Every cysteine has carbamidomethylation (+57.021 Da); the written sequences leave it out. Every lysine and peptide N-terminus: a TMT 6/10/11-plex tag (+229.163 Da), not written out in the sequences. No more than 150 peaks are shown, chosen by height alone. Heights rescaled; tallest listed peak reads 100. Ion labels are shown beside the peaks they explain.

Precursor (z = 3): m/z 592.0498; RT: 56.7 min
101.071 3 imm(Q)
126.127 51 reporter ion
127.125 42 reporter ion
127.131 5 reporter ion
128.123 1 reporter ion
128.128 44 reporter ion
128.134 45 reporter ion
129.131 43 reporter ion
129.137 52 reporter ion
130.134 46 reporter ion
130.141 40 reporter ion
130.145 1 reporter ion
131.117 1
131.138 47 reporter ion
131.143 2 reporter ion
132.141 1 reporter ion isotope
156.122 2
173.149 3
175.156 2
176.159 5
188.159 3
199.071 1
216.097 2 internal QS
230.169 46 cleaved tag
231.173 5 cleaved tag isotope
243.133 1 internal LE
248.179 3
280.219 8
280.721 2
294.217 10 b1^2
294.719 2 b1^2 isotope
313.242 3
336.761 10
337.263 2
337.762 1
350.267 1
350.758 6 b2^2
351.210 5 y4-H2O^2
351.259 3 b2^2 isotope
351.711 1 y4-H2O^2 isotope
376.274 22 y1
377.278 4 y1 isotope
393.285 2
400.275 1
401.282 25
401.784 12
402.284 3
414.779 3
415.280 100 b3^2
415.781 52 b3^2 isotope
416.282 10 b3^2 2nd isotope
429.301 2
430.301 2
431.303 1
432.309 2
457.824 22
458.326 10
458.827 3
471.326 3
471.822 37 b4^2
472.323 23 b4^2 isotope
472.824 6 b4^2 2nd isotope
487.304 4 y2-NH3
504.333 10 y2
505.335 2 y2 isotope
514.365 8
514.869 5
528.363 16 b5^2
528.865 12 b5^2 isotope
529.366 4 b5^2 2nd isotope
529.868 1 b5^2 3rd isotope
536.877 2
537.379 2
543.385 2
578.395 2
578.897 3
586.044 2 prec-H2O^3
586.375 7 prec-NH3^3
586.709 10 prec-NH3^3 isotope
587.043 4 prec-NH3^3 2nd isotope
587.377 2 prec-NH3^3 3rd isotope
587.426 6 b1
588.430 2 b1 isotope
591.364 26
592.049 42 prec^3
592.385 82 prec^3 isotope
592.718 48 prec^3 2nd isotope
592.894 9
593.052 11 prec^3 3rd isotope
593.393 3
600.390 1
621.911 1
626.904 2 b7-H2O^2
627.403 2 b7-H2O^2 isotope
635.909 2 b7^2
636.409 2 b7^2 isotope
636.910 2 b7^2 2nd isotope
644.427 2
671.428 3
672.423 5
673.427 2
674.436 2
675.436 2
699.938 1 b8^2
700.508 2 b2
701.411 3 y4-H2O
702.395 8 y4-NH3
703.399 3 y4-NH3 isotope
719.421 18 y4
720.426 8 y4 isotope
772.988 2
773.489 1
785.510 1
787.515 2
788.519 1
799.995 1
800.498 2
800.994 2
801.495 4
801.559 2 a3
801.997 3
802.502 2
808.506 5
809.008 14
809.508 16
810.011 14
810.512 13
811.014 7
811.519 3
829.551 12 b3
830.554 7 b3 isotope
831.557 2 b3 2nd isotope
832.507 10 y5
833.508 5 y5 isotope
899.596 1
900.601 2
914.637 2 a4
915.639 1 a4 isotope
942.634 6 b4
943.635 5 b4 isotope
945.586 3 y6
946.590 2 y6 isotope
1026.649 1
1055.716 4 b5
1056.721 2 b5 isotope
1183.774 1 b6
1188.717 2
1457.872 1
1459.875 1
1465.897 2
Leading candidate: KLEIIQSQK (confident, 99%)
Precursor mass error: -3.2 ppm
Share of listed intensity explained: 78%
Backbone bonds with an ion: 8 of 8
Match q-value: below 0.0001
Organism: Mus musculus
Measured neutral mass: 1773.128 Da

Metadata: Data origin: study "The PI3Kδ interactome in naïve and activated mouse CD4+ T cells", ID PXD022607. Organism: Mus musculus. Sample conditions: material: CD4+ T cell blasts; extract: streptavidin affinity purification; mixed: p110δ-AviTag vs control pull-down, unstimulated vs TCR-stimulated. Digested with trypsin. The instrument was Q Exactive Plus, and the fragmentation method was HCD.